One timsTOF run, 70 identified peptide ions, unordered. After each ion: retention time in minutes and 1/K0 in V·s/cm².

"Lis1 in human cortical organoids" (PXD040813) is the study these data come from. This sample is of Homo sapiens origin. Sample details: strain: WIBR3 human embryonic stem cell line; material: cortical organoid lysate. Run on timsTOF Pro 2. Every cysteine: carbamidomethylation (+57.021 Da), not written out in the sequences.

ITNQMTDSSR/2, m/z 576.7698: 8.3 min, 1/K0 0.845
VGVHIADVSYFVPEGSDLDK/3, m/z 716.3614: 64.6 min, 1/K0 0.859
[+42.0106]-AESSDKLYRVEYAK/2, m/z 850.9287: 32.3 min, 1/K0 1.037
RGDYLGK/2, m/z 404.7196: 3.4 min, 1/K0 0.774
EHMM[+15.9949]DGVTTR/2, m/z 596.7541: 6.8 min, 1/K0 0.832
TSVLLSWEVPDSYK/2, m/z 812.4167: 66.4 min, 1/K0 1.010
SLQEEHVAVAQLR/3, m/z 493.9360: 31.0 min, 1/K0 0.777
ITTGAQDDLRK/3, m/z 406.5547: 9.9 min, 1/K0 0.712
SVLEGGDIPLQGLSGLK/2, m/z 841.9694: 67.6 min, 1/K0 1.036
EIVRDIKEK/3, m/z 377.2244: 8.2 min, 1/K0 0.688
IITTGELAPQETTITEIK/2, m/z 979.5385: 56.5 min, 1/K0 1.126
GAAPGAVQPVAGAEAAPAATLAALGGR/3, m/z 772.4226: 64.4 min, 1/K0 1.048
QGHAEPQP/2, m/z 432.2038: 3.9 min, 1/K0 0.762
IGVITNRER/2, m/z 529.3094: 10.6 min, 1/K0 0.849
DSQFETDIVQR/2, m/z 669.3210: 39.5 min, 1/K0 0.918
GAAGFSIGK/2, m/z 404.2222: 22.2 min, 1/K0 0.729
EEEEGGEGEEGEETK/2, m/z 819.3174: 6.5 min, 1/K0 0.953
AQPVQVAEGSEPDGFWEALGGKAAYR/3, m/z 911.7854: 64.1 min, 1/K0 0.950
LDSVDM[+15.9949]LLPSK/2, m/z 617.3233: 53.7 min, 1/K0 0.872
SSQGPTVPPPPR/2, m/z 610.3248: 20.8 min, 1/K0 0.845
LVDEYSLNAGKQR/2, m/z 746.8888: 24.1 min, 1/K0 1.021
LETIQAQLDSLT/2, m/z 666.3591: 66.7 min, 1/K0 0.924
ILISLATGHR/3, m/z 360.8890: 35.0 min, 1/K0 0.702
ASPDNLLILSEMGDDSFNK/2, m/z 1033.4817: 73.3 min, 1/K0 1.129
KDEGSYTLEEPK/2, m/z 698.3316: 18.3 min, 1/K0 0.921
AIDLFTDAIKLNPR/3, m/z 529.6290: 64.5 min, 1/K0 0.798
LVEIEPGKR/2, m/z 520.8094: 15.6 min, 1/K0 0.857
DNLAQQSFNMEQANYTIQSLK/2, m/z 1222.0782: 65.4 min, 1/K0 1.219
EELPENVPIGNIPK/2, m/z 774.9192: 53.8 min, 1/K0 0.984
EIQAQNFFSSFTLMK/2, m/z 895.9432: 81.7 min, 1/K0 1.064
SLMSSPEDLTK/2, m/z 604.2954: 39.1 min, 1/K0 0.873
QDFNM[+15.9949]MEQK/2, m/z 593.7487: 14.7 min, 1/K0 0.863
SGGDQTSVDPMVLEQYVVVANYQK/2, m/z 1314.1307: 76.7 min, 1/K0 1.274
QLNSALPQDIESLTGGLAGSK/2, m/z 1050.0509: 72.4 min, 1/K0 1.149
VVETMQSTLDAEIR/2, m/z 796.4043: 49.0 min, 1/K0 1.008
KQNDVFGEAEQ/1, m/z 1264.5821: 22.1 min, 1/K0 1.526
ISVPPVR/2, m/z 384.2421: 26.9 min, 1/K0 0.706
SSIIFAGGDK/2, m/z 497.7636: 30.5 min, 1/K0 0.780
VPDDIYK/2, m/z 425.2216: 19.5 min, 1/K0 0.740
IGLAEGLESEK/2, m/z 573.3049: 36.8 min, 1/K0 0.849
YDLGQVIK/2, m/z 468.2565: 42.0 min, 1/K0 0.781
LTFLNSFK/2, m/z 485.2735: 52.8 min, 1/K0 0.798
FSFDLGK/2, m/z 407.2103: 46.6 min, 1/K0 0.725
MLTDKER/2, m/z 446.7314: 3.3 min, 1/K0 0.796
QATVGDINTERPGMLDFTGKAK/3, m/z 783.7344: 46.0 min, 1/K0 1.001
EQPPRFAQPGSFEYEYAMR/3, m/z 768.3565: 53.4 min, 1/K0 0.871
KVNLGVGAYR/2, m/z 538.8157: 21.3 min, 1/K0 0.821
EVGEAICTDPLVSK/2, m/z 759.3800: 46.2 min, 1/K0 0.985
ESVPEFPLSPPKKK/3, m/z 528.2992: 36.3 min, 1/K0 0.737
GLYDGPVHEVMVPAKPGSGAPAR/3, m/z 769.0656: 44.1 min, 1/K0 0.952
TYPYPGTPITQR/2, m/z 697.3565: 37.3 min, 1/K0 0.953
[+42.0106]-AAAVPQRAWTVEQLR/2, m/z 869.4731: 55.2 min, 1/K0 1.077
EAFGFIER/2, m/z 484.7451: 45.4 min, 1/K0 0.787
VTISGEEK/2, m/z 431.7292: 8.5 min, 1/K0 0.742
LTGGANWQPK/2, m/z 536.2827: 20.7 min, 1/K0 0.832
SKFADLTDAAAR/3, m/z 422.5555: 28.3 min, 1/K0 0.727
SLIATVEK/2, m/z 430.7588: 26.3 min, 1/K0 0.760
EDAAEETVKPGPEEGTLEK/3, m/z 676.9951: 26.8 min, 1/K0 0.834
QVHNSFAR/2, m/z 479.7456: 3.9 min, 1/K0 0.817
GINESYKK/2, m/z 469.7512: 3.5 min, 1/K0 0.784
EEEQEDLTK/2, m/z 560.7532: 9.1 min, 1/K0 0.841
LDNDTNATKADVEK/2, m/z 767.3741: 10.0 min, 1/K0 0.983
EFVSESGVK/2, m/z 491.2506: 19.3 min, 1/K0 0.801
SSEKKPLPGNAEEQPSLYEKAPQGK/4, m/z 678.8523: 24.4 min, 1/K0 0.911
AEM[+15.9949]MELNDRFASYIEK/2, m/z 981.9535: 52.9 min, 1/K0 1.106
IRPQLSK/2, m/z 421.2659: 7.1 min, 1/K0 0.774
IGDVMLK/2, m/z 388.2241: 27.6 min, 1/K0 0.706
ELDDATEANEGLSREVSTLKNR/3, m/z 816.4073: 44.2 min, 1/K0 0.933
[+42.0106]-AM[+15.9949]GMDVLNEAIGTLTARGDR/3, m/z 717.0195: 47.2 min, 1/K0 0.851
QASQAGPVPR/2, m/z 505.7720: 8.0 min, 1/K0 0.793